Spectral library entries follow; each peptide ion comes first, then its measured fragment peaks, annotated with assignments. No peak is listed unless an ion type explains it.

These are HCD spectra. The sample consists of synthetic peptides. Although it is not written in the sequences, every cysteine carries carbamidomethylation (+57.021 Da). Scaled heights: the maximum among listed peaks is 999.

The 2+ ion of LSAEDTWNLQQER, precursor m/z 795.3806
159.076	100	internal SA
173.092	100	internal AE-CO
173.129	240	a2
175.119	263	y1
183.113	344	b2-H2O
201.086	148	internal AE
201.123	403	b2
217.080	76	internal DT
245.077	91	internal ED
254.149	426	b3-H2O
288.120	101	internal SAE
304.162	185	y2
316.114	156	internal AED
401.206	74	b4
403.147	133	internal SAED
417.161	74	internal AEDT
432.220	307	y3
542.268	101	y4-H2O
543.252	105	y4-NH3
673.364	451	y5
770.379	96	y6-NH3
787.404	999	y6
956.454	73	y7-NH3
973.487	914	y7
1074.530	733	y8
1189.557	828	y9
1300.584	85	y10-H2O
1301.591	86	y10-H2O M+1
1318.601	381	y10
1389.634	310	y11
How sure: firm